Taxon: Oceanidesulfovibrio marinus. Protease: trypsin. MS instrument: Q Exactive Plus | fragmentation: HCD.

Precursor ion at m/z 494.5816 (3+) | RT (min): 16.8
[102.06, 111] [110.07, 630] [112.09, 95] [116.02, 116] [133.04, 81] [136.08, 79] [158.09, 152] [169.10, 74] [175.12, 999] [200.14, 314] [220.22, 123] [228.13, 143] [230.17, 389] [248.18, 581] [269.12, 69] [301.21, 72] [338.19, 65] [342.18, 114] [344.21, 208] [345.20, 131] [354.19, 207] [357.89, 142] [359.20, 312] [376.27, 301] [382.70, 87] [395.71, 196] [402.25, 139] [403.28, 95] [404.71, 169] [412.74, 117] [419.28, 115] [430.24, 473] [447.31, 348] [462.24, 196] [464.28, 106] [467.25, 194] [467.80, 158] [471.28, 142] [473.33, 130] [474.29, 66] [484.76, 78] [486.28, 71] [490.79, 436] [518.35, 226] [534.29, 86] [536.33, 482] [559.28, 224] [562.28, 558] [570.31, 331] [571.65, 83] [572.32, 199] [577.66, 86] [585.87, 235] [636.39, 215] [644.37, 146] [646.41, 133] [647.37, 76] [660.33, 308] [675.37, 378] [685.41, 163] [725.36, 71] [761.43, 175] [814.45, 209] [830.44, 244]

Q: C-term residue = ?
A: Arginine, written R.

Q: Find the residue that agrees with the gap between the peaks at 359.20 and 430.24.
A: The peaks are 71.04 apart, matching alanine (A) with residue mass 71.04.

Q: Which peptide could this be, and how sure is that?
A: (+229.16)-ATC(+57.02)LM(+15.99)TEAPSR (confidence 99%)

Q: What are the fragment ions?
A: 175.12 y_1 +R | 359.20 y_3 +PS | 430.24 y_4 +A | 559.28 y_5 +E | 660.33 y_6 +T | 301.21 b_1 +(+229.16)-A | 402.25 b_2 +T | 562.28 b_3 +C(+57.02) | 675.37 b_4 +L | 158.09 y_1-NH3 | 342.18 y_3-NH3 | 534.29 a_3 | 102.06 imm. E | 112.09 imm. R-NH3 | 133.04 imm. C(cam) | 230.17 intact tag

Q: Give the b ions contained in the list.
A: b1, b2, b3 and b4.

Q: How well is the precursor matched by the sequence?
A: The deviation from the calculated m/z of 494.5812 is +0.9 ppm.